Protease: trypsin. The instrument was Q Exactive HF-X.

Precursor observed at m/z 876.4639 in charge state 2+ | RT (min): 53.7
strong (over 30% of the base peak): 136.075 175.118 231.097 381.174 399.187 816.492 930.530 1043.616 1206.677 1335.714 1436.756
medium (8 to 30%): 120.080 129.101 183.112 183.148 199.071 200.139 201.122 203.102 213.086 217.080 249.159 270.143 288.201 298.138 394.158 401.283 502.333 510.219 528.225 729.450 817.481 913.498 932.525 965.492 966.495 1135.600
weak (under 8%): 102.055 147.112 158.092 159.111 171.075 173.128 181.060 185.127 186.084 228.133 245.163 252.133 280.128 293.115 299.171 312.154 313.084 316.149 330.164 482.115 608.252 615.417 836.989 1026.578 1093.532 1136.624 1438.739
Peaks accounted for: 175.118 y1 +R; 288.201 y2 +L; 401.283 y3 +L; 502.333 y4 +T; 615.417 y5 +I; 729.450 y6 +N; 816.492 y7 +S; 930.530 y8 +N; 1043.616 y9 +L; 1206.677 y10 +Y; 1335.714 y11 +E; 1436.756 y12 +T; 316.149 b3 +DSI; 158.092 y1-NH3; 913.498 y8-NH3; 1026.578 y9-NH3; 298.138 b3-H2O; 399.187 b4-H2O; 528.225 b5-H2O; 173.128 internal SI-CO; 183.112 internal SI-H2O; 200.139 internal LN-CO; 201.122 internal SI; 203.102 internal TE-CO; 213.086 internal TE-H2O; 228.133 internal LN; 231.097 internal TE; 394.158 internal TEY; 102.055 Imm-E; 136.075 Imm-Y
Top candidate: DSITEYLNSNITLLR
Posterior probability: 0.99
Elemental formula: C76H126N20O27
Calculated monoisotopic mass: 1750.9101 Da
Intensity explained: 70%
Bonds covered: 12 of 14
Observed mass: 1750.913 Da
Order not shown by the fragments: D1-I3